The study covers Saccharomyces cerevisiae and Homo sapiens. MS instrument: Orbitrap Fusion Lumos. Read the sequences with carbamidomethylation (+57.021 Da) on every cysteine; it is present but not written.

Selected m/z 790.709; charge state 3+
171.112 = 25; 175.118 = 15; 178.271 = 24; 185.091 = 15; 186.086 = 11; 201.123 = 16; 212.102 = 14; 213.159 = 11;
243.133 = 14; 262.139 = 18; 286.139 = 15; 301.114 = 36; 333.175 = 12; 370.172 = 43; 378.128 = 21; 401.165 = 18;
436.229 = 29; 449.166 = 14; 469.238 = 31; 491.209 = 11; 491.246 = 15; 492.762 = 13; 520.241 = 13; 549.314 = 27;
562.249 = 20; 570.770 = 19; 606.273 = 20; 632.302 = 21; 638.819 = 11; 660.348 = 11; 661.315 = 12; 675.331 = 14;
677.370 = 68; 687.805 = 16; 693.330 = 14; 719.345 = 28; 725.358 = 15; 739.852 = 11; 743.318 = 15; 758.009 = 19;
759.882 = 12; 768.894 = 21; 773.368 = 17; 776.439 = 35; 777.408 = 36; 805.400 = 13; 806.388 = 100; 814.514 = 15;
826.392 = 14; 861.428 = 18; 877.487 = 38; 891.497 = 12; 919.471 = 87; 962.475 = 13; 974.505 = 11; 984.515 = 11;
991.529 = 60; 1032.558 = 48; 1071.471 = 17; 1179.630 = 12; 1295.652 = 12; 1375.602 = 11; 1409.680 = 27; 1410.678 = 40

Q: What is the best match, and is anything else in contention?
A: SPNAVYSPGES(ph)PLNTVQLFNR
ID confidence: 0.99

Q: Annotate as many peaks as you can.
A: 677.370 -> y5+, 991.529 -> y8+, 370.172 -> b4+, 877.487 -> y7+, 777.408 -> y14-H3PO4++, 776.439 -> y6+, 469.238 -> b5+, 436.229 -> y3+, 549.314 -> y4+, 632.302 -> b6+, 1071.471 -> b11-H3PO4+, 185.091 -> b2+, 175.118 -> y1+, 826.392 -> y14++, 660.348 -> y5-NH3+, 974.505 -> y8-NH3+

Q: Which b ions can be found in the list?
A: b2, b4, b5 and b6.